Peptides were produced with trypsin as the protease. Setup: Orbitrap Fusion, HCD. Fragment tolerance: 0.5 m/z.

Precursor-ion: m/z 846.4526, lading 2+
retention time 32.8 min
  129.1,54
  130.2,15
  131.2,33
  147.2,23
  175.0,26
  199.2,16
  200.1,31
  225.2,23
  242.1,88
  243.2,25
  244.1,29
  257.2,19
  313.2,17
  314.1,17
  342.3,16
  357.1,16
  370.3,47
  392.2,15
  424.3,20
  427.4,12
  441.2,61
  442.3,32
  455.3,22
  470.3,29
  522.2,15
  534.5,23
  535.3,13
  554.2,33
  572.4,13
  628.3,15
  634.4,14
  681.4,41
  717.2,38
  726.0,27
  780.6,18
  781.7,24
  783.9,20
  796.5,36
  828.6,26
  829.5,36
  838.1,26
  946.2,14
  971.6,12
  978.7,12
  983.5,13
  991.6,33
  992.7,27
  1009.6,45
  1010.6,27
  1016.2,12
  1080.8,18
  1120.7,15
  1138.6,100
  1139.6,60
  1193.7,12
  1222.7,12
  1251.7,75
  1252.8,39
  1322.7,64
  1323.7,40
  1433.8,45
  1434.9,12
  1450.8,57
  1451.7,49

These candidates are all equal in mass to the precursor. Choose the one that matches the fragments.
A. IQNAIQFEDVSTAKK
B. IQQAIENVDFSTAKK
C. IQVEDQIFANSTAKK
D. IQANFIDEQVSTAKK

B, namely IQQAIENVDFSTAKK. For the b and y ions, the match counts are 6 for A, 14 for B, 8 for C and 7 for D.

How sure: 99%
Peak identities: 1138.6 (y10); 242.1 (b2); 1251.7 (y11); 1322.7 (y12); 441.2 (b4); 1139.6 (y10 isotope); 1450.8 (y13); 129.1 (y1-H2O); 1451.7 (y13 isotope); 370.3 (b3); 1009.6 (y9); 681.4 (y6); 1323.7 (y12 isotope); 1252.8 (y11 isotope); 796.5 (y7); 554.2 (b5); 1010.6 (y9 isotope); 726.0 (y13++); 225.2 (b2-NH3); 534.5 (y5); 147.2 (y1); 424.3 (b4-NH3); 257.2 (y2-H2O); 342.3 (a3); 983.5 (a9)